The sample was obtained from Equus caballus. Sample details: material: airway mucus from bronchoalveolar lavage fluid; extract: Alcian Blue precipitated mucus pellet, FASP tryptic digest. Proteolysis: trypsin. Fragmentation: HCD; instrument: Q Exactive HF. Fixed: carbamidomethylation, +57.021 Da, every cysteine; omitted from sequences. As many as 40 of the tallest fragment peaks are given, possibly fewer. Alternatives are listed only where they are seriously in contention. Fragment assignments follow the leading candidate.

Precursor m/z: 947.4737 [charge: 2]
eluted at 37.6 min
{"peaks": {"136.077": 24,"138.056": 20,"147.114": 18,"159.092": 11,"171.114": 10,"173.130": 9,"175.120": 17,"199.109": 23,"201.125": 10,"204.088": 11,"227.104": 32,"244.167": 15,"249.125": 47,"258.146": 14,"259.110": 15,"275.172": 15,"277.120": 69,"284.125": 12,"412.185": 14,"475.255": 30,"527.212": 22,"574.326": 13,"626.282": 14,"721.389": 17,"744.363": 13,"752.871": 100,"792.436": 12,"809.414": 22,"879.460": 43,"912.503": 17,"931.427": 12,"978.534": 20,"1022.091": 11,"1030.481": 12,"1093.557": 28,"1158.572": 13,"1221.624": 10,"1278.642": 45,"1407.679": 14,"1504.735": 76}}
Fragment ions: 147.114 = y1 +K, 275.172 = y2 +Q, 475.255 = y4 +AE, 574.326 = y5 +V, 721.389 = y6 +F, 792.436 = y7 +A, 879.460 = y8 +S, 978.534 = y9 +V, 1093.557 = y10 +D, 1221.624 = y11 +Q, 1278.642 = y12 +G, 1407.679 = y13 +E, 1504.735 = y14 +P, 752.871 = y14++, 809.414 = y15++ +L, 277.120 = b2 +EF, 258.146 = y2-NH3, 744.363 = y14-NH3++, 259.110 = b2-H2O, 249.125 = a2, 171.114 = internal VA, 199.109 = internal PE-CO, 227.104 = internal PE, 284.125 = internal PEG, 412.185 = internal PEGQ, 527.212 = internal PEGQD, 626.282 = internal PEGQDV
Top candidate: EFLPEGQDVSAFVAEQK
Estimated probability: 99%
Calculated monoisotopic mass: 1892.9156 Da | Precursor error: +9.1 ppm | Explained intensity: 80% | Backbone bonds with an ion: 14 of 16 | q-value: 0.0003 | Protein: Eukaryotic translation initiation factor 4 gamma 1 (EIF4G1, F6QYF7) | Neutral mass: 1892.933 Da | Residues the ladder does not order: E1-F2, A14-E15